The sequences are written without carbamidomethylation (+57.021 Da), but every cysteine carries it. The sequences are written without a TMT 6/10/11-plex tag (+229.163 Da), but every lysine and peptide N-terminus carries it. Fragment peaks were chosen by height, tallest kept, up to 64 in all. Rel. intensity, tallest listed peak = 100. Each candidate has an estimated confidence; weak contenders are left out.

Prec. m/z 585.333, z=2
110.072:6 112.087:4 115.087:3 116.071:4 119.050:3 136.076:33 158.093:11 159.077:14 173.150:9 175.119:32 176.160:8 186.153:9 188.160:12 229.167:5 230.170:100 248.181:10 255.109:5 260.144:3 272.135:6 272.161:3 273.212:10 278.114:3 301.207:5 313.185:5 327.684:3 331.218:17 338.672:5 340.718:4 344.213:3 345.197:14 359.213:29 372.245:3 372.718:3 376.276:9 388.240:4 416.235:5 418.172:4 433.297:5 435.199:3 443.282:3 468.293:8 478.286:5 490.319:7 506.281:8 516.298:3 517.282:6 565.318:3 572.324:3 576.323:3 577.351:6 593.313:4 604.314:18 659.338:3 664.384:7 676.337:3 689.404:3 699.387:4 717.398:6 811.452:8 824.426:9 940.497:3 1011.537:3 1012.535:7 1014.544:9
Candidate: EFSSGGK (0.99)
Modified residues: only the fixed ones | Formula: C46[13C]8H86N10[15N]2O16 | Cleavages seen: 6 of 6 | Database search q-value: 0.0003 | Neutral mass: 1168.651 Da | Order not shown by the fragments: none
Peak labels: tag ion 230.170, a1 331.218, b1 359.213, y1 376.276, y2 433.297, a2 478.286, y3 490.319, b2 506.281, a3 565.318, precursor-H2O^2 576.323, y4 577.351, b3 593.313, y5 664.384, y6 811.452
Probably co-isolated: DATSIYNR (2+), giving y1 175.119, b2 416.235, b3 517.282, b4 604.314, b5 717.398, y7 824.426

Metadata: Sample: Emiliania huxleyi. Cleavage enzyme: trypsin. Which instrument and fragmentation? Q Exactive HF and HCD.